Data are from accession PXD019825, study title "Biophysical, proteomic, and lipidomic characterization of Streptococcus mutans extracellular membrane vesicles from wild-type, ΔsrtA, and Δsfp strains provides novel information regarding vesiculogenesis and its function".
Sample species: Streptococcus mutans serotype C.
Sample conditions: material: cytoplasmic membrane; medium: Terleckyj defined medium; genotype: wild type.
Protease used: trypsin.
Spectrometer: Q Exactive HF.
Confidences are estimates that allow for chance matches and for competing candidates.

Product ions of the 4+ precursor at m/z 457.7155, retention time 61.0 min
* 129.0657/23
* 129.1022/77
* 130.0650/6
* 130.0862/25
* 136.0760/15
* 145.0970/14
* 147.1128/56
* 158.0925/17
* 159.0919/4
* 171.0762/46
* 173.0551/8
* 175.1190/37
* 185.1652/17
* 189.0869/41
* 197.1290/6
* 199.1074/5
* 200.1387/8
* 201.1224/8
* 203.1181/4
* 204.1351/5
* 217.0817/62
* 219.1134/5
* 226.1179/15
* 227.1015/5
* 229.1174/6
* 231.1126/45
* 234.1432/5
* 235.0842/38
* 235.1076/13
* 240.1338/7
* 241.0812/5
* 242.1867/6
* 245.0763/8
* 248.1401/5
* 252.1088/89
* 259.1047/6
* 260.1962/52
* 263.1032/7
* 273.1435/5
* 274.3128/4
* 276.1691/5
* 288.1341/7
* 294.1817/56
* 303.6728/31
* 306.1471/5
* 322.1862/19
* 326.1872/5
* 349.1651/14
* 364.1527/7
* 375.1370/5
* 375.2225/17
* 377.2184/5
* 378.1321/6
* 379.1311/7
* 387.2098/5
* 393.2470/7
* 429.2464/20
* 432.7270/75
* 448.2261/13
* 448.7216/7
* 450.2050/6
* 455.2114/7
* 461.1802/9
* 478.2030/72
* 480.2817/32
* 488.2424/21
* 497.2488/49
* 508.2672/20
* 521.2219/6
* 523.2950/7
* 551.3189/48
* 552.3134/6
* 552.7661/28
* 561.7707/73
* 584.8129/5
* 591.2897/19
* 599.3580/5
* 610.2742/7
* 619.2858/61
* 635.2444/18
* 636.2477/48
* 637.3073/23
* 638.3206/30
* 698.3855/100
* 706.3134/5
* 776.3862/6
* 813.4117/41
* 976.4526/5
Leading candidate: NHPELDEEAREWFR
Confidence: very strong, 99%
Chemical formula: C80H114N24O26 | Mass error: -0.4 ppm | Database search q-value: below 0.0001 | From protein: Arginine--tRNA ligase (argS, Q8DRW2)
Annotation: 158.09 [y1-NH3+]; 159.09 [Imm-W]; 175.12 [y1+]; 235.08 [b2-NH3+]; 252.11 [b2+]; 322.19 [y2+]; 349.17 [b3+]; 432.73 [y6++]; 455.21 [int. PELD]; 461.18 [b4-NH3+]; 478.20 [b4+]; 488.24 [y7-H2O++]; 497.25 [y7++]; 508.27 [y3+]; 552.77 [y8-H2O++]; 561.77 [y8++]; 591.29 [b5+]; 610.27 [y9-H2O++]; 619.29 [y9++]; 637.31 [y4+]; 706.31 [b6+]; 776.39 [y5-NH3+]; 976.45 [y7-NH3+]